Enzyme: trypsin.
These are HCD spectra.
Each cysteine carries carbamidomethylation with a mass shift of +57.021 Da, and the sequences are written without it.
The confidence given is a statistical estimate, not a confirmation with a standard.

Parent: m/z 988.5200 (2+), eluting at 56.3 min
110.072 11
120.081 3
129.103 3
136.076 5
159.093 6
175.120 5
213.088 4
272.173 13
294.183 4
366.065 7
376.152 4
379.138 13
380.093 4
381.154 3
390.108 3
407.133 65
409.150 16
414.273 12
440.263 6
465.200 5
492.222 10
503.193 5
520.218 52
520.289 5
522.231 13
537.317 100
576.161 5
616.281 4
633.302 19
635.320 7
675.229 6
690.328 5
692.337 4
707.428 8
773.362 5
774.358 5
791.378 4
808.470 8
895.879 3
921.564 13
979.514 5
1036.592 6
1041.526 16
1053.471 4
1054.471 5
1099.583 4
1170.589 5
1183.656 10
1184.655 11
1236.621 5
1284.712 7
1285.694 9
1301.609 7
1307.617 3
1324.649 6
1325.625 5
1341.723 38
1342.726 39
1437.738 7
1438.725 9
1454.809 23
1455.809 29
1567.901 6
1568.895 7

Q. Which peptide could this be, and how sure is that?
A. (ac)-DNHLLGTFDLTGIPPAPR
Certainty: 99%

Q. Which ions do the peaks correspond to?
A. 175.120 is y1 +R, 272.173 is y2 +P, 440.263 is y4 +PA, 537.317 is y5 +P, 707.428 is y7 +GI, 808.470 is y8 +T, 921.564 is y9 +L, 1036.592 is y10 +D, 1183.656 is y11 +F, 1284.712 is y12 +T, 1341.723 is y13 +G, 1454.809 is y14 +L, 1567.901 is y15 +L, 409.150 is b3 +(ac)-DNH, 522.231 is b4 +L, 635.320 is b5 +L, 692.337 is b6 +G, 520.289 is y5-17, 381.154 is a3, 979.514 is parent-18(2+), 110.072 is H immonium, 120.081 is F immonium, 1184.655 is y11 13C, 1342.726 is y13 13C, 1455.809 is y14 13C, 1568.895 is y15 13C

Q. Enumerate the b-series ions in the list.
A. b3, b4, b5 and b6.